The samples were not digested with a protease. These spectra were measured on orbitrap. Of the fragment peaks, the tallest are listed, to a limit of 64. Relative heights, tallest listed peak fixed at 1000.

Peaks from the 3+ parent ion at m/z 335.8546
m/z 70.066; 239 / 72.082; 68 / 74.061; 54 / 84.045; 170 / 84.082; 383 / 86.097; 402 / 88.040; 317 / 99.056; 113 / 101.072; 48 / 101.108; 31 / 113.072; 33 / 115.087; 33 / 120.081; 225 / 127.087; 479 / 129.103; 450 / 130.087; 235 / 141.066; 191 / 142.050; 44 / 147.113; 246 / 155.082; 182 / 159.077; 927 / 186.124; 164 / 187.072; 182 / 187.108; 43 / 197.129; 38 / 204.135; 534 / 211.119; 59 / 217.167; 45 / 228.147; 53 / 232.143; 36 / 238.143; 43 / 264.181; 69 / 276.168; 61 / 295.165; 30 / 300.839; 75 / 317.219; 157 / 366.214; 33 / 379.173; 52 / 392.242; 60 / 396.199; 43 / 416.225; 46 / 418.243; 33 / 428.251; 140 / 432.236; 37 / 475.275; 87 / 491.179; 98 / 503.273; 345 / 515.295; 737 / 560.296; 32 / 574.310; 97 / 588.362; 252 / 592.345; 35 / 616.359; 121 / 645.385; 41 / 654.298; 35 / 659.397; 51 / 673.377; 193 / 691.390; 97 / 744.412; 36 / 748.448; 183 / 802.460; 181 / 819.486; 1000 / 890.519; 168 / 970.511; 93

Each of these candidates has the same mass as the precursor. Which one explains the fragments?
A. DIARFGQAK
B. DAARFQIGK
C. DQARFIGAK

B, sequence DAARFQIGK.

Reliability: confident, 99%
Matched peaks:
ion	m/z
y1++	74.061
imm. Q-NH3	84.045
imm. K-NH3	84.082
imm. L/I	86.097
a1	88.040
imm. Q	101.072
imm. K	101.108
imm. F	120.081
y1-H2O	129.103
y1-NH3	130.087
y1	147.113
a2	159.077
y2-H2O	186.124
b2	187.072
y2-NH3	187.108
y2	204.135
int. AR	228.147
y3	317.219
y6-NH3++	366.214
b4-H2O	396.199
y4-NH3	428.251
int. RFQ	432.236
int. ARFQ	503.273
y5	592.345
y6	748.448
y7-NH3	802.460
y7	819.486
y8	890.519